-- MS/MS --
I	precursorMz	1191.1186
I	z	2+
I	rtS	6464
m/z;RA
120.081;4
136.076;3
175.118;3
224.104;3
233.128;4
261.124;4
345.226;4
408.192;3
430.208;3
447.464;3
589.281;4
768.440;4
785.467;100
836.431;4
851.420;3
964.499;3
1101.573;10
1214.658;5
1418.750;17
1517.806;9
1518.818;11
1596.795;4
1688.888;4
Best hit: YPFANTGIVGFIGSGDPPFVGIR, strong, 90%
Mods: none | Chemical formula: C113H165N27O30 | Mass error: +0.5 ppm | Intensity explained: 89% | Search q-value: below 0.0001 | Source protein: Peptidase M20 dimerisation domain-containing protein (LOC101249161, A0A3Q7FX70) | Neutral mass: 2380.223 Da | Stretches of unproven order: Y1-P2, A4-I8, G10-F11, G13-D16, P17-V20, G21-I22
Peak annotations: y7 785.467, y14 1418.750, y15 13C 1518.818, y11 1101.573, y15 1517.806, y12 1214.658, y3 345.226, a2 233.128, b16 1596.795, y7-NH3 768.440, imm. F 120.081, b2 261.124, b3 408.192, internal-PFAN 430.208, y1 175.118, imm. Y 136.076

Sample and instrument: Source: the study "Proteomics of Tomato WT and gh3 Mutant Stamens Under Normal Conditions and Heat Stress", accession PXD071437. The analysed material came from Solanum lycopersicum. Sample conditions: strain: Micro-Tom; material: stamens from 10 mm floral buds. The enzyme used for digestion was trypsin. The mass spectrometer was Q Exactive.